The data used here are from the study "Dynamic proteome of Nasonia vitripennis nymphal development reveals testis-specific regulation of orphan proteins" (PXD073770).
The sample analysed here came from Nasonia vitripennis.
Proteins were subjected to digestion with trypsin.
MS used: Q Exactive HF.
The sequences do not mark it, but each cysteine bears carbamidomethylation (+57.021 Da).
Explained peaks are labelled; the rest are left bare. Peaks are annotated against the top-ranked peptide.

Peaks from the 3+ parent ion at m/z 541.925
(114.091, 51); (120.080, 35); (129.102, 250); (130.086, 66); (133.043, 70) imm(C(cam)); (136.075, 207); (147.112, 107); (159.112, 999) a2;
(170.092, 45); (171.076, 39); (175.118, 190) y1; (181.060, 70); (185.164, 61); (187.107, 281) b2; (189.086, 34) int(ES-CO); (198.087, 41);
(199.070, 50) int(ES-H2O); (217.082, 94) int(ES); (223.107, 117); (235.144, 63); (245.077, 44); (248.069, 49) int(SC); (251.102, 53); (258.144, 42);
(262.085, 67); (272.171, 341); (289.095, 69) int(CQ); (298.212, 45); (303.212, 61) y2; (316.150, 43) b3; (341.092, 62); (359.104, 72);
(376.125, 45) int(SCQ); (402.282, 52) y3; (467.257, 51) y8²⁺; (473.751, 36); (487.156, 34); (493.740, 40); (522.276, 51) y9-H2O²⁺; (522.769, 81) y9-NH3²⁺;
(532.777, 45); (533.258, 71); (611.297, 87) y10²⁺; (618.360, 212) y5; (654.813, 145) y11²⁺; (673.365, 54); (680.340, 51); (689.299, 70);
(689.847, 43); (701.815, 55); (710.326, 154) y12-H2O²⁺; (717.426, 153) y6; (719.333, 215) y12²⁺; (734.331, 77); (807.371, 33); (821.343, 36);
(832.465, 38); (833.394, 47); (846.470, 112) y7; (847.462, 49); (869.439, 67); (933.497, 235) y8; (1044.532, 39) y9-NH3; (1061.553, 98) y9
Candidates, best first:
1. SVESCQSEVSEVKR (firm)
Formula: C64H110N20O27S
Theoretical neutral mass: 1622.7570 Da
Share of listed intensity explained: 57%
Bond coverage: 11 of 13
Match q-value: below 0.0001
Order not shown by the fragments: S1-V2, S10-E11